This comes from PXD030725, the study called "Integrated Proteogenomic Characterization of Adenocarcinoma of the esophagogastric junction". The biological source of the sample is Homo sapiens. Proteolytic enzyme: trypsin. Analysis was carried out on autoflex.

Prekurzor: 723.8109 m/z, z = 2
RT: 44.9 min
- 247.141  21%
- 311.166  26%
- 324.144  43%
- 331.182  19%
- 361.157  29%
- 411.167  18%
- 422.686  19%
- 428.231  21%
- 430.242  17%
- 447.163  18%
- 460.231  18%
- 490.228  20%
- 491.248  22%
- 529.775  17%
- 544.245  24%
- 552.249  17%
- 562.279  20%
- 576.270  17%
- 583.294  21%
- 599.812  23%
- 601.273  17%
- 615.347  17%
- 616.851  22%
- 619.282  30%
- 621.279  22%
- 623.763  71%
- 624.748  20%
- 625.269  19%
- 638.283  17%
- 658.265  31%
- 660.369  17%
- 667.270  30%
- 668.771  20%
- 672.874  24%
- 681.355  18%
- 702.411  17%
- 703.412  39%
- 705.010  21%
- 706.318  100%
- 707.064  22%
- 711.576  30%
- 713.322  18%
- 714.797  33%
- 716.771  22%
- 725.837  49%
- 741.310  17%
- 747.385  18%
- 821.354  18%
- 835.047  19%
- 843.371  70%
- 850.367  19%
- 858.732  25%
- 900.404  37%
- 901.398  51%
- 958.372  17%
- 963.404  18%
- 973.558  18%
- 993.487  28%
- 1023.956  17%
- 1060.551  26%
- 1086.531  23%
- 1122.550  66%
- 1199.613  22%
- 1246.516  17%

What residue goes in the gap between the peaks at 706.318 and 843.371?
That is a gap of 137.053, so it matches histidine (H) (residue mass 137.059).

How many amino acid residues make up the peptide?
The peptide is 12 residues long.

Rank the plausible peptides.
ISC[Carbamidomethyl]WGHSEPSMR
How sure: confident
Not ruled out: none

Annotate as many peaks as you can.
b(3) at 361.157; y(5)-H2O at 601.273; y(5) at 619.282; y(10)^2+ at 623.763; y(11)-H2O^2+ at 658.265; y(11)^2+ at 667.270; y(6) at 706.318; a(6) at 713.322; precursor-H2O^2+ at 714.797; b(6) at 741.310; y(7) at 843.371; y(8) at 900.404; y(10) at 1246.516